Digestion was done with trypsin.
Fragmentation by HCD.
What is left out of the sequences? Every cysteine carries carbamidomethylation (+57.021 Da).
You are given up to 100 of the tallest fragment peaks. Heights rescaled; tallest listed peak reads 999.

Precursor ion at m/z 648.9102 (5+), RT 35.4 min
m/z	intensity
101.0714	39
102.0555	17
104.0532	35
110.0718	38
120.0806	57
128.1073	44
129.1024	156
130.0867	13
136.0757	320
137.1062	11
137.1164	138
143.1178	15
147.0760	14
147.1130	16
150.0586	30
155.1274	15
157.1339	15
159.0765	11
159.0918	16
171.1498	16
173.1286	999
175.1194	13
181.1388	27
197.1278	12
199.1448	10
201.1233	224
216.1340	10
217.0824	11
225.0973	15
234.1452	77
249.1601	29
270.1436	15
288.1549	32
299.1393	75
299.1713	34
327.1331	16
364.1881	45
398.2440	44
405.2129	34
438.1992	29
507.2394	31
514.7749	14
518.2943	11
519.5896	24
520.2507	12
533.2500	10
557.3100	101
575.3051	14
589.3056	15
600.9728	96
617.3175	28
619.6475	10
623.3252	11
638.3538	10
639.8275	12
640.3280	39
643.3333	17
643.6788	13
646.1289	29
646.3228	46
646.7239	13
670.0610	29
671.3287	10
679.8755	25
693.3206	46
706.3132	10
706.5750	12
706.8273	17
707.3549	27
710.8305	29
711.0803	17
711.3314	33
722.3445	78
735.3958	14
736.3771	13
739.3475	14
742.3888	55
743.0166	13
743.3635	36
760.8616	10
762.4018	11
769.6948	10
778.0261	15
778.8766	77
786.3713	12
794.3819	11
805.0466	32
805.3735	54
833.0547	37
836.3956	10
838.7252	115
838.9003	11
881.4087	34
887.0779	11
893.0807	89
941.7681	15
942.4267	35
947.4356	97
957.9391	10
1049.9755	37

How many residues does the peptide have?
Residues: 29.

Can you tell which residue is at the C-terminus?
Lysine, symbol K.

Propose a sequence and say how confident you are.
SISLYYTGEKGQNQDYRGGKNSTWSGESK (0.99)

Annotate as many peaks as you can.
101.0714 is immonium Q | 102.0555 is immonium E | 129.1024 is y1-H2O | 130.0867 is y1-NH3 | 136.0757 is immonium Y | 147.1130 is y1 | 159.0765 is int. TG | 159.0918 is immonium W | 173.1286 is a2 | 201.1233 is b2 | 216.1340 is y2-H2O | 217.0824 is int. ES | 234.1452 is y2 | 270.1436 is b3-H2O | 288.1549 is b3 | 299.1393 is int. YY-CO | 327.1331 is int. YY | 364.1881 is int. SLY | 507.2394 is y5 | 519.5896 is y14(3+) | 693.3206 is y6 | 743.0166 is y20(3+) | 778.8766 is y14(2+) | 794.3819 is y7 | 805.0466 is y22(3+) | 836.3956 is y15(2+) | 838.7252 is y23(3+) | 881.4087 is y8 | 893.0807 is y24(3+) | 947.4356 is y25(3+) | 1049.9755 is y19(2+)